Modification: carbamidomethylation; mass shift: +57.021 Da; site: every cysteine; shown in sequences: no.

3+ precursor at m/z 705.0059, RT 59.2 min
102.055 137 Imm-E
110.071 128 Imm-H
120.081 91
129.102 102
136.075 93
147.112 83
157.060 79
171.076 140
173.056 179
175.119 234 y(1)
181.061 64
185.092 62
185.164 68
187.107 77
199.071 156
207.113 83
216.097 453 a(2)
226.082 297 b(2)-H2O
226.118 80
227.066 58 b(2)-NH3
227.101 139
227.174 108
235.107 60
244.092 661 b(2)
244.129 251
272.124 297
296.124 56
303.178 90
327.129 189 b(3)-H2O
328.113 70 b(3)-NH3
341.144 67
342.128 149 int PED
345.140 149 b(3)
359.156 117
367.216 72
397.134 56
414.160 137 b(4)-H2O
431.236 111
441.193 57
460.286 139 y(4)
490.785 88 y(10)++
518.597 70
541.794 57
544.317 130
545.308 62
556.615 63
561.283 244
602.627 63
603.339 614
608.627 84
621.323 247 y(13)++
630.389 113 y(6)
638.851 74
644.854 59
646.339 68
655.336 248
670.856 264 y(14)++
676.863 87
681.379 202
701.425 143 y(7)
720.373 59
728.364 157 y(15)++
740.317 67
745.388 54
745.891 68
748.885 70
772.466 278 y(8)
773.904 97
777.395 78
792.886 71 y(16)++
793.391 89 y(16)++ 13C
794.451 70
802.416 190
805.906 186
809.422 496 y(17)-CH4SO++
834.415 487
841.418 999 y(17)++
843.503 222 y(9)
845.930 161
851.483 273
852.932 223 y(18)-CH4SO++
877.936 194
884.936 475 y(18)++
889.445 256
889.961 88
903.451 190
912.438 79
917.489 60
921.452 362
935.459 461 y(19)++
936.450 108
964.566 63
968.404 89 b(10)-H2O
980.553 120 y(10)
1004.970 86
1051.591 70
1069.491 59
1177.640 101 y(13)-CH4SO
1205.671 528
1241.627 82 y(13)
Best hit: NETSPEDVGGM[+15.9949]HAAAGILTAR (confidence 0.99)
Modified residues: oxidation on M11
Chemical formula: C86H141N27O33S
Calculated monoisotopic mass: 2111.9906 Da
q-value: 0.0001
Residues whose order the peaks leave open: N1-E2, G9-M11, G16-I17, L18-A20
Apparently also in the isolation window: DGVSSGGGGSM[+15.9949]PGSLGLHLQQR/3 at m/z 705.01, with b(2) at 173.06; b(3) at 272.12; y(2) at 303.18; b(4) at 359.16; y(3) at 431.24; y(4) at 544.32; y(5) at 681.38; y(7) at 851.48; y(8) at 964.57; y(11) at 1205.67

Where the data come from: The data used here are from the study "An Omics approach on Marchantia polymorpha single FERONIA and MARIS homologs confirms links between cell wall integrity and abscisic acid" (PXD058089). The sample analysed here came from Marchantia polymorpha. Thalli with rhizoids ground, urea/DTT extraction, chloroform-methanol precipitation, trypsin digest; pooled library SCX StageTip fractionation; EASY-nLC 1200 C18 nanoLC, Q Exactive Plus, data-dependent Top15 HCD. Recorded for this sample: run type: fraction series; material: thallus with rhizoids; pooled conditions: Tak-1, Tak-2, Mpfer-1, Mpmri-1; extract: strong cation exchange fractionation; fraction: SCX fraction 7. The peptides result from digestion with trypsin. The spectra come from Q Exactive Plus, and fragmentation was by HCD.